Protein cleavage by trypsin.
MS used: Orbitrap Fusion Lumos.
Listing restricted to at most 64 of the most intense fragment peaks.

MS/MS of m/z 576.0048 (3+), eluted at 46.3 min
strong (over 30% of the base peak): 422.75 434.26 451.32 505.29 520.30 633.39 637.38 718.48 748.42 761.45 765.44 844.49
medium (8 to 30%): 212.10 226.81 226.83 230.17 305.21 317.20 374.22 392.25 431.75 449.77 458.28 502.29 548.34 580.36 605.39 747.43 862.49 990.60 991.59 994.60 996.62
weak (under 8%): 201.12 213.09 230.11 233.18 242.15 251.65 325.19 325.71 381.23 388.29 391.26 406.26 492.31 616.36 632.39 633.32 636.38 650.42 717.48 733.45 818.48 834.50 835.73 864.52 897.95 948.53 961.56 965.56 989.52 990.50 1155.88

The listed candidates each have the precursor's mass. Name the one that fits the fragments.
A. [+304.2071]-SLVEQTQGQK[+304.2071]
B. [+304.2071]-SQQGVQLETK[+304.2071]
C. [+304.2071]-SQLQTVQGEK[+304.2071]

Answer: C

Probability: 0.99
Ions assigned: 451.32 y1+; 580.36 y2+; 637.38 y3+; 765.44 y4+; 864.52 y5+; 965.56 y6+; 392.25 b1+; 520.30 b2+; 633.39 b3+; 761.45 b4+; 862.49 b5+; 961.56 b6+; 747.43 y4-H2O+; 748.42 y4-NH3+; 374.22 y4-H2O++; 948.53 y6-NH3+; 502.29 b2-H2O+; 616.36 b3-NH3+; 844.49 b5-H2O+; 492.31 a2+; 605.39 a3+; 733.45 a4+; 834.50 a5+; 201.12 int. TV; 212.10 int. QT-H2O; 230.11 int. QT; 242.15 int. QL; 305.21 intact tag